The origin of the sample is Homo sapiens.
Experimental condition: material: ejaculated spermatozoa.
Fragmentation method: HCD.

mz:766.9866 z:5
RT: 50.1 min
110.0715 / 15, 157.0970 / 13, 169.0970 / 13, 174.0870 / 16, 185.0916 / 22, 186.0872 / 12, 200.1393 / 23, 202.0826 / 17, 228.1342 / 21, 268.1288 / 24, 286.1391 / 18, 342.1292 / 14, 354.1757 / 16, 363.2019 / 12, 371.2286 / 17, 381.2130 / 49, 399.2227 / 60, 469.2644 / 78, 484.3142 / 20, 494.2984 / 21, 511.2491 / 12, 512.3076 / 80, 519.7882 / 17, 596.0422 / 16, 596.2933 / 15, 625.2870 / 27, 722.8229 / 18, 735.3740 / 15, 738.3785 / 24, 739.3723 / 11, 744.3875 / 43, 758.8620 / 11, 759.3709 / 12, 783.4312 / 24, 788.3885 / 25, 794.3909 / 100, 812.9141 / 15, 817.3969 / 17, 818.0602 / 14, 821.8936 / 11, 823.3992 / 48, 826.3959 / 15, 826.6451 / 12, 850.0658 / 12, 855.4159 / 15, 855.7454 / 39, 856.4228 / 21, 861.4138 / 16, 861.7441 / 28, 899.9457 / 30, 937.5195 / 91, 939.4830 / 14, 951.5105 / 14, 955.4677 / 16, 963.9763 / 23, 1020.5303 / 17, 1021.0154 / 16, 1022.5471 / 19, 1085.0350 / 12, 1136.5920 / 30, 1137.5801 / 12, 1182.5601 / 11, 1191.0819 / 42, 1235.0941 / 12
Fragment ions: 110.0715 = Imm-H; 157.0970 = a2; 169.0970 = internal PA; 174.0870 = internal NS-CO; 185.0916 = b2; 186.0872 = internal AN; 200.1393 = internal AK; 202.0826 = internal NS; 228.1342 = internal NL; 268.1288 = b3-H2O; 286.1391 = b3; 342.1292 = internal PDE; 354.1757 = internal PAAN; 371.2286 = a4; 381.2130 = b4-H2O; 399.2227 = b4; 469.2644 = y9²⁺; 484.3142 = a5; 494.2984 = b5-H2O; 511.2491 = internal PSSPAA; 512.3076 = b5; 519.7882 = y10²⁺; 735.3740 = y15-H2O²⁺; 744.3875 = y15²⁺; 783.4312 = b8; 794.3909 = y23³⁺; 812.9141 = y16²⁺; 823.3992 = y24³⁺; 856.4228 = y17²⁺; 861.4138 = y25³⁺; 861.7441 = y25³⁺+i; 899.9457 = y18²⁺; 937.5195 = y9; 951.5105 = b10; 955.4677 = y19-NH3²⁺; 963.9763 = y19²⁺; 1020.5303 = y20²⁺; 1022.5471 = b11; 1085.0350 = y21²⁺; 1136.5920 = b12; 1182.5601 = y23-NH3²⁺; 1191.0819 = y23²⁺
Candidate peptides: {"SPTIIPSSPAANLNSPDELQSSHPSAGHTPGPQRPAKS": "99%"}
Precursor error: -0.4 ppm | Share of listed intensity explained: 77% | Cleavages seen: 20 of 37 | From protein: Protein Flattop (CFAP126, Q5VTH2) | Protein positions: 140-177 | Residues whose order the peaks leave open: S1-P2, P6-S8, P9-A10, P16-D17, P24-H28, P30-S38